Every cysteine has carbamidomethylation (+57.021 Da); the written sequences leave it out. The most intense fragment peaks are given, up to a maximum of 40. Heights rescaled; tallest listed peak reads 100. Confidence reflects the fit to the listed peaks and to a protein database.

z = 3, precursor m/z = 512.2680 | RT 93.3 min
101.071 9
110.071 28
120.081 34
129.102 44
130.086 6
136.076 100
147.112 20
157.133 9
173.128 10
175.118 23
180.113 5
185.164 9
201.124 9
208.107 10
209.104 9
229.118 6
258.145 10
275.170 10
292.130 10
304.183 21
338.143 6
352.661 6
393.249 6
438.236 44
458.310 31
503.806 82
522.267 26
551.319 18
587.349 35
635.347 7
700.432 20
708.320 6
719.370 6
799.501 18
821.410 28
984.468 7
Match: LAAHEIADYIYQK (confidence 0.99)
Formula: C71H107N17O21; Calculated monoisotopic mass: 1533.7827 Da; Intensity explained: 54%; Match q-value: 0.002; Precursor neutral mass: 1533.782 Da; Order not fixed by the main ion series: L1-E5, A7-D8
Annotated peaks: imm. Y 136.076; y3 438.236; y1-H2O 129.102; b8 821.410; imm. H 110.071; b5 522.267; y1 147.112; y4 551.319; y2-NH3 258.145; y2 275.170; int YQ 292.130; a2 157.133; int AH 209.104; imm. Q 101.071; b6 635.347; b9 984.468; int AHE 338.143; y1-NH3 130.086

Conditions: Protein cleavage by trypsin. Spectra were acquired by HCD fragmentation; the instrument was Q Exactive HF.